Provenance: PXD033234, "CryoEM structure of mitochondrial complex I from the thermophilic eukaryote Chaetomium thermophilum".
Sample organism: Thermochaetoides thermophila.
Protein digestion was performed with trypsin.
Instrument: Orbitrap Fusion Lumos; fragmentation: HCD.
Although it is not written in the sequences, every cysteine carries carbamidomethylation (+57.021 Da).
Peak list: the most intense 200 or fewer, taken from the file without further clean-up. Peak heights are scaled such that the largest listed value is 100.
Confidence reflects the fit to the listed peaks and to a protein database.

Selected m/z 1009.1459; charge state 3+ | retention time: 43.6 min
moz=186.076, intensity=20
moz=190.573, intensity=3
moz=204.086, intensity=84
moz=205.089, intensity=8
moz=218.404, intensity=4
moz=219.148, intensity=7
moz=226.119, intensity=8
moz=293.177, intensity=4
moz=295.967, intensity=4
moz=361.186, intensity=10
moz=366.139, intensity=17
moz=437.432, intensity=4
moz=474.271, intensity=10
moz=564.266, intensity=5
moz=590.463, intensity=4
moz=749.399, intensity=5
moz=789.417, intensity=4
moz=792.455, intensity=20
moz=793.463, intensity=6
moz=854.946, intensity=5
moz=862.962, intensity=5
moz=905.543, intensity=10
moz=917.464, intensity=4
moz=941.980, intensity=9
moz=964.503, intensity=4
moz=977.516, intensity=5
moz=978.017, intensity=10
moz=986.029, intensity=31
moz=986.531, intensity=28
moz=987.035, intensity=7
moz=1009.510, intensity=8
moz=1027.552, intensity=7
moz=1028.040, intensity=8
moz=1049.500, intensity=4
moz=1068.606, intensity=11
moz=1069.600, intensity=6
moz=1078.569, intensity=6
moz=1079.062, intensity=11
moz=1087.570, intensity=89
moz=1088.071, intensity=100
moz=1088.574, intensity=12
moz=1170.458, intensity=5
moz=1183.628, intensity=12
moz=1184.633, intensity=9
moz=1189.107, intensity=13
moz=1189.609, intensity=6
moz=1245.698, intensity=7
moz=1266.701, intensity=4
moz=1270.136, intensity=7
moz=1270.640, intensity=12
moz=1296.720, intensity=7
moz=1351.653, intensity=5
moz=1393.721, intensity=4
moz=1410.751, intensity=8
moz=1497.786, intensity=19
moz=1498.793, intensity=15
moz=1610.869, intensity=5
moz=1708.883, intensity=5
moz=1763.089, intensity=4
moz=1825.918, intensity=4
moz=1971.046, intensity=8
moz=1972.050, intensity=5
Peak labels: 792.455 [y7]; 905.543 [y8 +I]; 1068.606 [y9 +Y]; 1183.628 [y10 +D]; 1296.720 [y11 +L]; 1410.751 [y12 +N]; 1497.786 [y13 +S]; 749.399 [y13^2]; 1610.869 [y14 +I]; 862.962 [y15^2 +N]; 361.186 [b3 +VFN]; 474.271 [b4 +I]; 1393.721 [y12-NH3]; 1049.500 [b9-NH3]; 219.148 [a2]; 186.076 [HexNAc-H2O oxonium]; 204.086 [HexNAc oxonium]; 366.139 [HexHexNAc oxonium]; 986.029 [Y0^2]; 1087.570 [Y1^2]; 1189.107 [Y2^2]; 1270.136 [Y3^2]; 1971.046 [Y0]; 205.089 [HexNAc oxonium isotope]; 793.463 [y7 isotope]; 986.531 [Y0^2 isotope]; 987.035 [Y0^2 2nd isotope]; 1088.071 [Y1^2 isotope]; 1088.574 [Y1^2 2nd isotope]; 1184.633 [y10 isotope]; 1189.609 [Y2^2 isotope]; 1270.640 [Y3^2 isotope]; 1498.793 [y13 isotope]; 1972.050 [Y0 isotope]
What it could be:
  VFN[Glycan:HexNAc2Hex4]ISNLDYITSSTLRK (90%)
Monoisotopic mass: 3024.4173 Da
Intensity explained: 80%
Cleavages seen: 9 of 16
From protein: Putative cell wall protein (CTHT_0063570, G0SEF6)
Position in protein: 70-86
Taxon: Chaetomium thermophilum
Neutral mass: 3024.416 Da
Order not shown by the fragments: V1-F2, T11-K17